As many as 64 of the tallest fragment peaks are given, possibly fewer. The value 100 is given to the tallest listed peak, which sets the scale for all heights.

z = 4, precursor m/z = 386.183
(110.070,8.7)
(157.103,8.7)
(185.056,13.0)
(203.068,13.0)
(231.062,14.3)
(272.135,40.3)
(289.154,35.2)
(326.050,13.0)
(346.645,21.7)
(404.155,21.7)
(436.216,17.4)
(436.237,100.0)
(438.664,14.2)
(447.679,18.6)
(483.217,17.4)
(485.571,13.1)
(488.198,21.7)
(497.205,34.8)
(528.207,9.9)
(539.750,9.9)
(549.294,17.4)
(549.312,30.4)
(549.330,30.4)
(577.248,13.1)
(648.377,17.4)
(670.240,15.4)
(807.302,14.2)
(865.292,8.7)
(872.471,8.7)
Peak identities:
ion	m/z
y3	436.237
y4	549.312
y5	648.377
y7	872.471
y12^3	485.571
b2	203.068
b6	670.240
b7	807.302
b7^2	404.155
b8^2	447.679
b9^2	497.205
y2-NH3	272.135
b2-H2O	185.056
b8-H2O^2	438.664
b9-H2O^2	488.198
int DD	231.062
immonium H	110.070
Hits:
1. SDDTHNHSVLFNR - confident, 99%
PTMs: none
Monoisotopic mass: 1540.7019 Da
Backbone bonds with an ion: 7 of 12
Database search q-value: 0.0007
Precursor neutral mass: 1540.703 Da
Stretches of unproven order: D3-N6, F11-R13

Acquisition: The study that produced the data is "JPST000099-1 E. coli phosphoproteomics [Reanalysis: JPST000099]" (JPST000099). Taxonomy: Escherichia coli. Peptides were generated by digestion with trypsin. Measurements were performed with TripleTOF 5600 as the instrument.